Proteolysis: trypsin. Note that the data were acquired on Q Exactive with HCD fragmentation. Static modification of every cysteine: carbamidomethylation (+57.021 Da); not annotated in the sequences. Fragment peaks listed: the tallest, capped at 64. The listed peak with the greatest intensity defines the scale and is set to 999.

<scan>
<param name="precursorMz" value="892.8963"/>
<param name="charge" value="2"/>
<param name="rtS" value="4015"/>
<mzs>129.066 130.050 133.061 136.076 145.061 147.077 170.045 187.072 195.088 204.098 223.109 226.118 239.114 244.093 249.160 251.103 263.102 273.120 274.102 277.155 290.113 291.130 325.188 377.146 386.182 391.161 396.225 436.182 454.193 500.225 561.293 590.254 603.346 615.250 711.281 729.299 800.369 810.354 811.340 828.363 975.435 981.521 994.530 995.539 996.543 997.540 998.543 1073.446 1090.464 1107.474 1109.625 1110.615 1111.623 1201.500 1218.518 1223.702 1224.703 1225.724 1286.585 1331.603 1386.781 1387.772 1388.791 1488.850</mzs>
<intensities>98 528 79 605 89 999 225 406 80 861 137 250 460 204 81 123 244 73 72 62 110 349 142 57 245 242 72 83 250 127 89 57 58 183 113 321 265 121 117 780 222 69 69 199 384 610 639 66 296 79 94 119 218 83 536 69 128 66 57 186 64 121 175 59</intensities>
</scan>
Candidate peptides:
#1 THFNDGGVFDQIYSGQ (0.99)
Modifications: none; Molecular formula: C79H109N21O27; Calculated monoisotopic mass: 1783.7802 Da; Explained intensity: 68%; Bond coverage: 13 of 15; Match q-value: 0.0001; Neutral mass: 1783.778 Da; Order not fixed by the main ion series: T1-H2
Fragment ions: 129.066 y1-18, 130.050 y1-17, 136.076 Imm-Y, 145.061 internal SG, 147.077 y1, 187.072 y2-17, 204.098 y2, 223.109 internal YS-28, 239.114 b2, 244.093 internal DQ, 249.160 internal IY-28, 251.103 internal YS, 263.102 internal FD, 273.120 y3-18, 274.102 y3-17, 277.155 internal IY, 291.130 y3, 377.146 internal FND, 386.182 b3, 391.161 internal FDQ, 436.182 y4-18, 454.193 y4, 500.225 b4, 615.250 b5, 711.281 b7-18, 729.299 b7, 800.369 a8, 811.340 b8-17, 828.363 b8, 975.435 b9, 1090.464 b10, 1201.500 b11-17, 1218.518 b11, 1331.603 b12